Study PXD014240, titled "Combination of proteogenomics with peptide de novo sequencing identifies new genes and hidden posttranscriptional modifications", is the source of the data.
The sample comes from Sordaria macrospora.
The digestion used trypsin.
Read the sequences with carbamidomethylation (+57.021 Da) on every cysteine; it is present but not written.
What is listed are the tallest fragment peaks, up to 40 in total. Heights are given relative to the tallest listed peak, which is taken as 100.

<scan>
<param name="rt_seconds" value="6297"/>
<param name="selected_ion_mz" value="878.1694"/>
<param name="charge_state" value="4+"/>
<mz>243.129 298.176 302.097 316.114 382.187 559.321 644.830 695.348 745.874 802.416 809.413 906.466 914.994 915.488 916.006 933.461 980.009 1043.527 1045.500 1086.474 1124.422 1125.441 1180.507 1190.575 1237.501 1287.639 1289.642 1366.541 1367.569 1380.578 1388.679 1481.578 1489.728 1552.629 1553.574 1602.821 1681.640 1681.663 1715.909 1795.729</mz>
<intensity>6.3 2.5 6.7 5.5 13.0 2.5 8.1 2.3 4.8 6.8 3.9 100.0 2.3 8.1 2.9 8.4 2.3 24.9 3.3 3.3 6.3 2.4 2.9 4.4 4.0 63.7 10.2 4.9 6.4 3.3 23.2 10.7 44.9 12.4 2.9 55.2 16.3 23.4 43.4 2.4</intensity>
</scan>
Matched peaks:
- y8+, 906.466
- y11+, 1287.639
- y14+, 1602.821
- y13+, 1489.728
- y15+, 1715.909
- y9+, 1043.527
- b15+, 1681.663
- y12+, 1388.679
- PFH internal, 382.187
- b14+, 1552.629
- b13+, 1481.578
- b3+, 302.097
- b10+, 1124.422
- EDA internal, 316.114
- b12+, 1366.541
- y10+, 1190.575
- b11+, 1237.501
- y7+, 809.413
- y16++, 914.994
Candidate peptides:
* DGEN[+0.9840]STFDKELEDAEIIITTPFHPGYLTAER | 85%
Elemental formula: C155H233N37O56
Calculated monoisotopic mass: 3508.6522 Da
Mass error: -1.1 ppm
Protein: Formate dehydrogenase (SMACR_02657, A0A8S9A2M9)
Position in protein: 122-152
Measured neutral mass: 3508.648 Da